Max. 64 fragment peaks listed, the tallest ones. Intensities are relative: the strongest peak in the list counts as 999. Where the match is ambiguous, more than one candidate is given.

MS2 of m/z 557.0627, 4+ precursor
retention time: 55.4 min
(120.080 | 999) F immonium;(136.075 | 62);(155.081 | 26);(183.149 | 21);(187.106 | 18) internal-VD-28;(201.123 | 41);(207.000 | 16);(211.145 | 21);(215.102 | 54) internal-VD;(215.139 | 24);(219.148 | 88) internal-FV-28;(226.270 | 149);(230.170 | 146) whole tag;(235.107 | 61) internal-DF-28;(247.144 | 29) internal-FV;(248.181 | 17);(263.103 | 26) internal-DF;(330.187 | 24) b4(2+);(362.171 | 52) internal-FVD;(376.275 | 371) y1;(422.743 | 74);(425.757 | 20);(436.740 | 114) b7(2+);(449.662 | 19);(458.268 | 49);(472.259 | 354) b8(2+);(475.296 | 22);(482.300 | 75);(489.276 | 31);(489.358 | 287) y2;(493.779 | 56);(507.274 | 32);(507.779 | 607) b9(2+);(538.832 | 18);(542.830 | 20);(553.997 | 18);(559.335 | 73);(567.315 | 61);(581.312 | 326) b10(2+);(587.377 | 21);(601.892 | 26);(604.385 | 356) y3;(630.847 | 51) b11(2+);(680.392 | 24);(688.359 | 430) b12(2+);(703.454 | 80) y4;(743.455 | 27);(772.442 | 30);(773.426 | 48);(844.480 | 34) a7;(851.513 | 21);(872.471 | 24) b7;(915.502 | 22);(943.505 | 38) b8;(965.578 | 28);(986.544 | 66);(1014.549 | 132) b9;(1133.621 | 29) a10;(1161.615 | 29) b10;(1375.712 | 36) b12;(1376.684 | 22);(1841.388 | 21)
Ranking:
#1 [+229.1629]-RGSEGGVAAFVDFVDIK[+229.1629] [99%]
Molecular formula: C95[13C]8H163N23[15N]2O29
Intensity explained: 79%
Bonds covered: 11 of 16
Protein: Msx2-interacting protein (SPEN, Q96T58)
Species: Homo sapiens
Observed mass: 2224.222 Da
Order not fixed by the main ion series: R1-E4, G5-V7

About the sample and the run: The sample material stems from Homo sapiens. The sample: strain: SaOS-2; material: osteosarcoma cells; tmt mix: MST4 overexpression and empty vector control, three replicates each. The digest was prepared with trypsin. Measured on Orbitrap Fusion (HCD).